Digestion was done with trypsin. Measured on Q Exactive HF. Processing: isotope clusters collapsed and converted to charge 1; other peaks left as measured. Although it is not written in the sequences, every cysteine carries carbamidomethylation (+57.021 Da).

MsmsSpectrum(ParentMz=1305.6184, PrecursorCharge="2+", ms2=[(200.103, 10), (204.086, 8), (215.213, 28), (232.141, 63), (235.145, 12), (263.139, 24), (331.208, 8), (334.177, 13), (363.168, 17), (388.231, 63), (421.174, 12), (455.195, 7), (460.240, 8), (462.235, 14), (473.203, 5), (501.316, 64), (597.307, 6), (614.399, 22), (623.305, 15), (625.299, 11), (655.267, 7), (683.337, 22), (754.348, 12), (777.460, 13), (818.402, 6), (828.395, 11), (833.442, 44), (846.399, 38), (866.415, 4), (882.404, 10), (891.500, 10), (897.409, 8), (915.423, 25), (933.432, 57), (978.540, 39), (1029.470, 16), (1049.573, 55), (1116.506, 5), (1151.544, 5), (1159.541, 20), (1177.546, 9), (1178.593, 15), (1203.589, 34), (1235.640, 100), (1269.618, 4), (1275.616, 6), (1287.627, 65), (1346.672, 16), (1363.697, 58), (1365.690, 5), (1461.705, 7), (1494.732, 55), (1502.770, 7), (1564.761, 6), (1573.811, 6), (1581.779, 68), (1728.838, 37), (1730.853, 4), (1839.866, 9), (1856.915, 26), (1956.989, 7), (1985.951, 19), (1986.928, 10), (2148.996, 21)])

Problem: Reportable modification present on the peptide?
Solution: The answer is no.

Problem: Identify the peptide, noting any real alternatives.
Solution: {"VYAQYEQFSMQGEASNYILGVGR": "secure"}

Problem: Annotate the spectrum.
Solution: 200.103 = int(AQ), 232.141 = y2, 235.145 = a2, 263.139 = b2, 331.208 = y3, 334.177 = b3, 363.168 = int(YAQ), 388.231 = y4, 421.174 = int(QYE), 462.235 = b4, 501.316 = y5, 597.307 = a5, 614.399 = y6, 625.299 = b5, 754.348 = b6, 777.460 = y7, 882.404 = b7, 891.500 = y8, 978.540 = y9, 1029.470 = b8, 1049.573 = y10, 1116.506 = b9, 1235.640 = y12, 1346.672 = y13-NH3, 1363.697 = y13, 1494.732 = y14, 1564.761 = y15-NH3, 1581.779 = y15, 1728.838 = y16, 1839.866 = y17-NH3, 1856.915 = y17, 1985.951 = y18, 2148.996 = y19